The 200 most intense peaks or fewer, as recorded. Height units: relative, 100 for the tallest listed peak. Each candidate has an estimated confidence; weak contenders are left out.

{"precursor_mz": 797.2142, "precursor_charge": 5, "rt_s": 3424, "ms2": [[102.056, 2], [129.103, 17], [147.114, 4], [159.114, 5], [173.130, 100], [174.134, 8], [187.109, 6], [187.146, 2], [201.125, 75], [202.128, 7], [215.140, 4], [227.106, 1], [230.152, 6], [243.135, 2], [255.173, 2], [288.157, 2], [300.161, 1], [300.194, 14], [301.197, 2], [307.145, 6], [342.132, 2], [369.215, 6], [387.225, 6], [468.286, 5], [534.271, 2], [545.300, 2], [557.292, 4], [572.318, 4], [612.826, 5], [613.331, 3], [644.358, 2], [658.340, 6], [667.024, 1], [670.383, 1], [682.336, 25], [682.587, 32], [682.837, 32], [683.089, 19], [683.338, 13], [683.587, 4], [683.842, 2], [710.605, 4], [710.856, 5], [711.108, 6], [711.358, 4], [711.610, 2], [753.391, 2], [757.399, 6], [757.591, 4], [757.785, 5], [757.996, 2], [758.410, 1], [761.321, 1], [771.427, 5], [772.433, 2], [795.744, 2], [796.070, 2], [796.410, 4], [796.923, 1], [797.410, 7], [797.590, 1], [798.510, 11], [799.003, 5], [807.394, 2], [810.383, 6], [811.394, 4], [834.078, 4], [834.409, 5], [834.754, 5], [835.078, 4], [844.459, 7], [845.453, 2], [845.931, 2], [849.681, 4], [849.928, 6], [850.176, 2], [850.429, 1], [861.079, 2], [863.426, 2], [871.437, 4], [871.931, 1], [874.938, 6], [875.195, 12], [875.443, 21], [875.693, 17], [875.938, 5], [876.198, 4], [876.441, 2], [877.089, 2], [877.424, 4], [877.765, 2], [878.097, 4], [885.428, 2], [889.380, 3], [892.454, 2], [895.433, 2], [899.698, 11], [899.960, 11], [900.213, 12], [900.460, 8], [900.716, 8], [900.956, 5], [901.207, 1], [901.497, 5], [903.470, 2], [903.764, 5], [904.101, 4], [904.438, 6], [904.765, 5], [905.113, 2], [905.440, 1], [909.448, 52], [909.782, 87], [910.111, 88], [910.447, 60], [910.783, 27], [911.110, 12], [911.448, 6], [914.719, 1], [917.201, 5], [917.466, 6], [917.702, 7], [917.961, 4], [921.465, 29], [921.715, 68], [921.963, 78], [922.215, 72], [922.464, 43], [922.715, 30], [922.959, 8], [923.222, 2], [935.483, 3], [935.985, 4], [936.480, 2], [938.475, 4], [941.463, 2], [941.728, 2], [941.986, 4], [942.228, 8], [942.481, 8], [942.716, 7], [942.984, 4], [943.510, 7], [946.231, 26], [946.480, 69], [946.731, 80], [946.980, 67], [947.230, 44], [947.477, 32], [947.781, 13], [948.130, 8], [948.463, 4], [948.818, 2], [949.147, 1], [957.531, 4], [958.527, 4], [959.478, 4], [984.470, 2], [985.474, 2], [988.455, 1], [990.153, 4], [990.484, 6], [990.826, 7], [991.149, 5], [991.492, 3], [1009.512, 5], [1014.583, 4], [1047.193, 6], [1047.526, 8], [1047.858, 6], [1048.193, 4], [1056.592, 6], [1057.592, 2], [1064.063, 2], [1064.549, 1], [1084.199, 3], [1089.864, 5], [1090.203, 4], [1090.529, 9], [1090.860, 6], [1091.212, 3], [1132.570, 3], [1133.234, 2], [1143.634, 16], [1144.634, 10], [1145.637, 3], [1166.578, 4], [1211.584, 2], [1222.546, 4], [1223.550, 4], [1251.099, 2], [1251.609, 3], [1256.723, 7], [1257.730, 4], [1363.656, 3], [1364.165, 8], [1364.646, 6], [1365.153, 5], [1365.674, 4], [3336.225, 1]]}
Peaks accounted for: 173.13 = a2; 910.11 = y22^3+ 13C2; 909.78 = y22^3+ 13C; 201.13 = b2; 910.45 = y22^3+ 13C3; 909.45 = y22^3+; 921.47 = y7-17; 129.10 = y1-18; 1143.63 = b11; 300.19 = b3; 1144.63 = b11 13C; 1090.53 = y27^3+ 13C2; 174.13 = a2 13C; 1364.17 = y22^2+ 13C; 202.13 = b2 13C; 1256.72 = b12; 990.83 = y24^3+ 13C2; 387.23 = b4; 1090.86 = y27^3+ 13C3; 369.22 = b4-18; 990.48 = y24^3+ 13C; 810.38 = y6; 307.15 = y2; 1009.51 = y8; 1089.86 = y27^3+; 612.83 = y10^2+; 834.41 = y20^3+ 13C; 468.29 = b5-18; 901.50 = b9; 871.44 = y14^2+; 147.11 = y1; 1090.20 = y27^3+ 13C; 877.42 = y21^3+ 13C; 878.10 = y21^3+ 13C3; 935.99 = y15^2+ 13C; 990.15 = y24^3+; 1014.58 = b10; 572.32 = b11^2+; 1257.73 = b12 13C; 938.48 = y7; 834.08 = y20^3+; 613.33 = y10^2+ 13C; 935.48 = y15^2+; 1132.57 = y28^3+; 1363.66 = y22^2+; 1145.64 = b11 13C2; 936.48 = y15^2+ 13C2; 877.77 = y21^3+ 13C2; 877.09 = y21^3+; 342.13 = int PED; 102.06 = imm E; 534.27 = y4; 984.47 = b18-17^2+; 301.20 = b3 13C; 288.16 = int SVT; 807.39 = y13^2+; 1064.06 = y17^2+; 871.93 = y14^2+ 13C
Peptide matches:
- SLVSVTKEGLELPEDEEEKKKMEESKAKFENLC[Carbamidomethyl]K, probability 0.99
Formula: C171H285N43O61S2
Monoisotopic mass: 3980.9963 Da
Explained intensity: 36%
Bond coverage: 22 of 33
From protein: Heat shock protein HSP 90-beta (HSP90AB1, P08238)
Organism: Homo sapiens
Neutral mass: 3981.035 Da
Order taken from the database: S1-L2, V5-T6, E8-G9, D15-E17, E18-K19, M22-E24, S25-K26, F29-E30, N31-L32

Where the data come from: The sample was prepared from Homo sapiens. Sample conditions: extract: whole proteome; method: triplex SILAC (light/medium/heavy), basic reversed-phase fractionation, Q Exactive; silac mix: light lenalidomide 1 uM, medium lenalidomide 10 uM, heavy DMSO; fraction: 02. The protease used was trypsin. Spectra were acquired by HCD fragmentation.